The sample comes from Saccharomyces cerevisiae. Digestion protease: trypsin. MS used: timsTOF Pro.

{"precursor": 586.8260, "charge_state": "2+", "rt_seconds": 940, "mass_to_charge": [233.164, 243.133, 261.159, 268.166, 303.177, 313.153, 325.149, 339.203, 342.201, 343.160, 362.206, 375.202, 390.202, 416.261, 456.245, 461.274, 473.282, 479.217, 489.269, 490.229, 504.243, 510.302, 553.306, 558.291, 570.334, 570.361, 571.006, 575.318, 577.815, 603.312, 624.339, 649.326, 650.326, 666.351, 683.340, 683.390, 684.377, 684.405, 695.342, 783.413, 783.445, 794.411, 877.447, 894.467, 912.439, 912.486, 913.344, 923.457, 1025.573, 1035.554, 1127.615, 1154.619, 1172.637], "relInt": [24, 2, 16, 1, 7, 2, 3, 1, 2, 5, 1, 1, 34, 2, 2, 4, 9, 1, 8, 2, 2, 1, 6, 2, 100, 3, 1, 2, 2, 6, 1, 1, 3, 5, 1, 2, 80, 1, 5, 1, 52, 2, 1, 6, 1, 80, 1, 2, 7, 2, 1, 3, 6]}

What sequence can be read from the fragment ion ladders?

For precursor m/z 586.8260 and charge 2+: neutral mass 1171.637 Da.

Take water plus a proton (19.018) as the start and read the y series from the C-terminus:
y(n) 303.177: +284.159 = a gap that may be Q + R (this step gives no order)
y(n) 416.261: +113.084 = L/I
y(n) 473.282: +57.021 = G
y(n) 570.334: +97.052 = P
y(n) 684.377: +114.043 = N
y(n) 783.445: +99.068 = V
y(n) 912.486: +129.041 = E
y(n) 1025.573: +113.087 = L/I
Last y -> MH+ (whole peptide): 147.07 = F

We read the b series from the N-terminus, starting from a proton (1.007):
b2 261.159: +260.152 = a gap that may be F + L/I (this step gives no order)
b3 390.202: +129.043 = E
b4 489.269: +99.067 = V
b5 603.312: +114.043 = N

Together the steps give FLEVNPGL<gap 284.159>, with each open stretch written as its mass. Mass does not tell L from I, so L stands for either.

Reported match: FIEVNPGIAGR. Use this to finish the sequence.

284.159 Da is AGR, whose residues add up to 284.160.
Peptide mass: 1171.635 Da (calculated).

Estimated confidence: confident
Peak assignments:
233.164	a2
243.133	internal IE
261.159	b2
268.166	internal PGI
303.177	y3
325.149	internal EVN-H2O
339.203	internal PGIA
342.201	internal IEV
343.160	internal EVN
362.206	a3
390.202	b3
416.261	y4
456.245	internal IEVN
461.274	a4
473.282	y5
489.269	b4
553.306	y6-NH3
570.334	y6
575.318	a5
577.815	parent-H2O^2
603.312	b5
683.340	b6-NH3
684.377	y7
783.445	y8
912.486	y9
1025.573	y10
1172.637	parent